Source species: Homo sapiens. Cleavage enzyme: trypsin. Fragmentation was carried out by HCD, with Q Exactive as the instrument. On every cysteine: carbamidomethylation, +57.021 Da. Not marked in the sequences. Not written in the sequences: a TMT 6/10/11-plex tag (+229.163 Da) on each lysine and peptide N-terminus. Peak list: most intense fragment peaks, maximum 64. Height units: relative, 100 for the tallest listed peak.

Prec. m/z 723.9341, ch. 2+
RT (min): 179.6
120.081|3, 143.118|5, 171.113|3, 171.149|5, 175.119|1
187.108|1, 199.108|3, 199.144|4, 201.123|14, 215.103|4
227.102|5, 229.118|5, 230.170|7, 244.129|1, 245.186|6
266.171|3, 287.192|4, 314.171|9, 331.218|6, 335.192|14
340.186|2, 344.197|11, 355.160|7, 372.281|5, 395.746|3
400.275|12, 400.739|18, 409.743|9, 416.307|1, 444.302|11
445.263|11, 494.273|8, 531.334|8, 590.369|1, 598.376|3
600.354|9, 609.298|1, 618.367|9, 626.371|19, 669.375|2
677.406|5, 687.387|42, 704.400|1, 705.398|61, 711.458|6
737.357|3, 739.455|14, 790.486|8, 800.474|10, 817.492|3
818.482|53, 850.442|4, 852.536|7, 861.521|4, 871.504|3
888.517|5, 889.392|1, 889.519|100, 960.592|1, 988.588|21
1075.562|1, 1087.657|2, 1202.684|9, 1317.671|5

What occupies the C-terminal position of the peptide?
It is leucine or isoleucine (L/I).

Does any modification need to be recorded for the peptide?
No, nothing to report.

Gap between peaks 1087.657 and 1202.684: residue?
Here the gap is 115.027, a match for aspartate (D) with its residue mass of 115.027.

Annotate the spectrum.
889.519 (b_7+) | 705.398 (b_5+) | 818.482 (b_6+) | 687.387 (b_5-H2O+) | 988.588 (b_8+) | 201.123 (internal IS) | 444.302 (b_2+) | 800.474 (b_6-H2O+) | 1202.684 (b_10+) | 600.354 (b_4-H2O+) | 618.367 (b_4+) | 314.171 (internal VVD) | 531.334 (b_3+) | 790.486 (a_6+) | 230.170 (cleaved tag) | 245.186 (y_2+) | 331.218 (b_1+) | 229.118 (internal DL) | 677.406 (a_5+) | 143.118 (internal AV-CO) | 171.149 (internal VV-CO) | 215.103 (internal VD) | 861.521 (a_7+) | 199.144 (internal VV) | 171.113 (internal AV) | 871.504 (b_7-H2O+) | 1087.657 (b_9+) | 960.592 (a_8+) | 187.108 (internal VD-CO) | 416.307 (a_2+) | 590.369 (a_4+)

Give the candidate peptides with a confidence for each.
TISSSLAVVDLI, confident, 99%

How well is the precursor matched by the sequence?
Against the calculated m/z of 723.9345, the error is -0.5 ppm.